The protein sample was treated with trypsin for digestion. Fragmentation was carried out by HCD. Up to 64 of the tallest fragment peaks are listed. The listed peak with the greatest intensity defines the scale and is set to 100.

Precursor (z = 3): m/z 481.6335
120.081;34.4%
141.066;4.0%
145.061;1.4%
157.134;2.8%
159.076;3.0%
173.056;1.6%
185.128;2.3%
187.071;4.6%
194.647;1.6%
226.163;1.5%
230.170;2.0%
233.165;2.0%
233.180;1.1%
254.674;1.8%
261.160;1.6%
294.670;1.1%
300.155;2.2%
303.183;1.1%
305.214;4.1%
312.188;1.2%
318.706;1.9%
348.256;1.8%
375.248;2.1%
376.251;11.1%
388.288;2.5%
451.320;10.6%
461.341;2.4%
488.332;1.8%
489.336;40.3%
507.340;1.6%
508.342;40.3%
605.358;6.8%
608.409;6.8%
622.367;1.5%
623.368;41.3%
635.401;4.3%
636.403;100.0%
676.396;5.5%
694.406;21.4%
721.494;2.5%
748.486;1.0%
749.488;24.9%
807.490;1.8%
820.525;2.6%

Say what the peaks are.
451.320 [y(1)], 226.163 [y(1)^2], 508.342 [y(2)], 254.674 [y(2)^2], 623.368 [y(3)], 312.188 [y(3)^2], 694.406 [y(4)], 807.490 [y(5)], 376.251 [b(1)], 489.336 [b(2)], 636.403 [b(3)], 749.488 [b(4)], 820.525 [b(5)], 605.358 [y(3)-H2O], 303.183 [y(3)-H2O^2], 676.396 [y(4)-H2O], 348.256 [a(1)], 461.341 [a(2)], 608.409 [a(3)], 721.494 [a(4)], 145.061 [int(DG-CO)], 157.134 [int(LA-CO)], 159.076 [int(AD-CO)], 173.056 [int(DG)], 185.128 [int(LA)], 187.071 [int(AD)], 233.165 [int(IF-CO)], 261.160 [int(IF)], 300.155 [int(LAD)], 120.081 [imm(F)], 305.214 [intact tag]

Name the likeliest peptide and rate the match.
[+304.2071]-AIFLADGK[+304.2071], confident

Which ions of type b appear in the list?
b1, b2, b3, b4 and b5.

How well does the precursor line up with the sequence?
Calculated m/z 481.6336 implies an error of -0.2 ppm.

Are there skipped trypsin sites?
No.